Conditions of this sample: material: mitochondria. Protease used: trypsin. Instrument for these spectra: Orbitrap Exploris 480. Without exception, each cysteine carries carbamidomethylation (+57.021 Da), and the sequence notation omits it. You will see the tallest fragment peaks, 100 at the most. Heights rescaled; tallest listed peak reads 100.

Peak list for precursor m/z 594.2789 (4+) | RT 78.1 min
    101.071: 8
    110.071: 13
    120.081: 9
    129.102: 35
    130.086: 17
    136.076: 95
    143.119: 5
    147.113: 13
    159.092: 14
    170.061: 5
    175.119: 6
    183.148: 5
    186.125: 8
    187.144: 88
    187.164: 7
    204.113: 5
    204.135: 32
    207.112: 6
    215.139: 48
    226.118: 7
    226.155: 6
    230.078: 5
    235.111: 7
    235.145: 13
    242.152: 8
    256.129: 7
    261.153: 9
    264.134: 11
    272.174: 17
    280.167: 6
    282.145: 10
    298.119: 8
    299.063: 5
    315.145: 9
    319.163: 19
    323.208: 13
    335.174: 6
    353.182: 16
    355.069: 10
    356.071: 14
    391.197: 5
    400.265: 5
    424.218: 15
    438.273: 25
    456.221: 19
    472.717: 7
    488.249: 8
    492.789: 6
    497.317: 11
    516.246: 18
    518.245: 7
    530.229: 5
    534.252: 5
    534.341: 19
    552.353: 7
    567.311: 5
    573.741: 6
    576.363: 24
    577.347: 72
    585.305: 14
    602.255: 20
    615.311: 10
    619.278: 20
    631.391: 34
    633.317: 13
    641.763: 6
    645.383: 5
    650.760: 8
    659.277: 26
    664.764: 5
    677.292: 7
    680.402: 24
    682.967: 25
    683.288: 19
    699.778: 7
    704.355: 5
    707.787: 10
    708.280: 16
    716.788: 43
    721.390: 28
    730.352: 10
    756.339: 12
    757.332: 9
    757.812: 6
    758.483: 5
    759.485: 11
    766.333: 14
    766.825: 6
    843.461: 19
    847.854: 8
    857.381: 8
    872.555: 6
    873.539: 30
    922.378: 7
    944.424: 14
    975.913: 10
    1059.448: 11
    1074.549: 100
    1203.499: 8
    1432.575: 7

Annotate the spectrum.
imm H = 110.071, y(1)-H2O = 129.102, y(1)-NH3 = 130.086, imm Y = 136.076, y(1) = 147.113, y(2)-H2O = 186.125, a(2) = 187.144, y(2) = 204.135, b(2) = 215.139, int(DN) = 230.078, int(PSA) = 256.129, int(PPS-H2O) = 264.134, int(PPS) = 282.145, y(3) = 319.163, int(PPSA) = 353.182, y(4) = 456.221, y(8) 2+ = 472.717, int(PPSAY) = 516.246, y(9) 2+ = 530.229, y(10) 2+ = 573.741, y(11) 2+ = 602.255, int(PPSAYV) = 615.311, y(5) = 619.278, y(12)-NH3 2+ = 650.760, y(12) 2+ = 659.277, b(7) = 680.402, y(19) 3+ = 682.967, y(13)-H2O 2+ = 707.787, y(13)-NH3 2+ = 708.280, y(13) 2+ = 716.788, y(6) = 756.339, y(14)-H2O 2+ = 757.332, y(14)-NH3 2+ = 757.812, y(14) 2+ = 766.333, b(8) = 843.461, y(15) 2+ = 847.854, y(7) = 857.381, y(8) = 944.424, y(9) = 1059.448, y(11) = 1203.499, y(13) = 1432.575

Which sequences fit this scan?
TIIPPSAYVDNGSDSTHYHDGK
Probability correct: 0.99
Lower-ranked matches: none close

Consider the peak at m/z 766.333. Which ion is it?
Ion y(14) 2+ is the peak at m/z 766.333: the last 14 residues (VDNGSDSTHYHDGK), charge 2+.